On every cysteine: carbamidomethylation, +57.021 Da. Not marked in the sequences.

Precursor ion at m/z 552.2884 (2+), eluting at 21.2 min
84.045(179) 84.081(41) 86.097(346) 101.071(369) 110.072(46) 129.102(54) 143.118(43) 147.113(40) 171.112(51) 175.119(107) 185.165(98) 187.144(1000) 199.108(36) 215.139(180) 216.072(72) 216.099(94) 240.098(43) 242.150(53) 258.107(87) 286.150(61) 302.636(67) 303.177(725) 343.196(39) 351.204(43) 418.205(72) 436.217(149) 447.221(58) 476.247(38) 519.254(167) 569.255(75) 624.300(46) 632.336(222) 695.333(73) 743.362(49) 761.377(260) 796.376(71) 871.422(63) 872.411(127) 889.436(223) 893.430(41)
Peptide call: TLQELTDQR 99%
Modifications: none
Calculated mass: 1102.5619 Da
Precursor error: +0.4 ppm
Intensity explained: 81%
Bonds covered: 7 of 8
Protein match: Alpha actinin sarcomeric (EmuJ_000856100, A0A068Y8Y2)
Protein positions: 618-626
Organism: Echinococcus multilocularis
Neutral mass: 1102.562 Da
Stretches of unproven order: T1-L2
Matched peaks:
84.045  immonium E-H2O
86.097  immonium L/I
101.071  immonium Q
175.119  y1
187.144  a2
215.139  b2
240.098  internal-QE-H2O
242.150  internal-LQ
258.107  internal-QE
286.150  y2-NH3
303.177  y2
343.196  b3
418.205  y3
436.217  y7-H2O²⁺
519.254  y4
632.336  y5
743.362  y6-H2O
761.377  y6
871.422  y7-H2O
872.411  y7-NH3
889.436  y7

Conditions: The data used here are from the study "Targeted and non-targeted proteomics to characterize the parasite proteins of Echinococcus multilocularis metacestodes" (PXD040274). This sample is of Echinococcus multilocularis origin. Sample conditions: material: metacestode vesicle tissue; method: nanoLC C18, Q Exactive, data-dependent label-free. The proteins were cleaved with trypsin. Ion dissociation was performed by HCD.